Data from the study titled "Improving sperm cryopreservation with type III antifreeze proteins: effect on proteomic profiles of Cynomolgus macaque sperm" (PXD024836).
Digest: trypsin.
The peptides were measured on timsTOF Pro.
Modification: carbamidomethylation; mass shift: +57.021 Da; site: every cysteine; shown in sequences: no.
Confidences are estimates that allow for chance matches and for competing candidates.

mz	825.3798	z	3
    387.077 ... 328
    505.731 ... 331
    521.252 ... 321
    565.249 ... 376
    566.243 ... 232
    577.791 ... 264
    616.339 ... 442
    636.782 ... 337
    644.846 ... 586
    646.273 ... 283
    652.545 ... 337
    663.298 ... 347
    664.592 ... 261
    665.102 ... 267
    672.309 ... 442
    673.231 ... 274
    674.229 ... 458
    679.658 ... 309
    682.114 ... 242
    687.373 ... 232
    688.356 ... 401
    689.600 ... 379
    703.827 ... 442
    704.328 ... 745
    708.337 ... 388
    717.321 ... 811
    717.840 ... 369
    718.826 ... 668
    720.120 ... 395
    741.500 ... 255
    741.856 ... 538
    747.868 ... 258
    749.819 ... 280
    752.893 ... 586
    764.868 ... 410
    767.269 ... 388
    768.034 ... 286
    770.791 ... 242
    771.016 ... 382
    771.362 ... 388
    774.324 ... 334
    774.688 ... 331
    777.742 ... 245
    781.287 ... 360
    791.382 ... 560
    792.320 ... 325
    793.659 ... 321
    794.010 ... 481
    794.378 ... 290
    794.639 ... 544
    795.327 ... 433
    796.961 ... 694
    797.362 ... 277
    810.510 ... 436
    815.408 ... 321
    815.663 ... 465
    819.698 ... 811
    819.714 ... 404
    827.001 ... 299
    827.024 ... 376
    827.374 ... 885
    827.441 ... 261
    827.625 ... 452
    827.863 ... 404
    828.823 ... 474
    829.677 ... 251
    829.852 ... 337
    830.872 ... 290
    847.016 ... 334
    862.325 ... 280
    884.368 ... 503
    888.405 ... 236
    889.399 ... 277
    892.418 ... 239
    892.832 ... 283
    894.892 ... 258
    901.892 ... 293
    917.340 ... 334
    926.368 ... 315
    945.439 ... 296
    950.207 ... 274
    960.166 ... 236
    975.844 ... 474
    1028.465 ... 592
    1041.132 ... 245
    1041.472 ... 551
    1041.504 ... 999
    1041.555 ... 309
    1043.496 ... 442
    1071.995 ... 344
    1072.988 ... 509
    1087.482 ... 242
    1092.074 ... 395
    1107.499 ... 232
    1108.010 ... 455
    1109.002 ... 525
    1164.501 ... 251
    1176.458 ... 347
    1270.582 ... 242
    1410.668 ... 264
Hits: {"YPASNQLDRDCLPEQQQQQR": "50%"}
Marked peaks:
mz,ion
521.252,y8(2+)
577.791,y9(2+)
717.321,b12(2+)
815.408,y6
819.714,precursor-17(3+)
889.399,b8
1028.465,y16(2+)
1041.504,y8
1071.995,y17(2+)
1107.499,y18(2+)
1108.010,y18(2+) iso1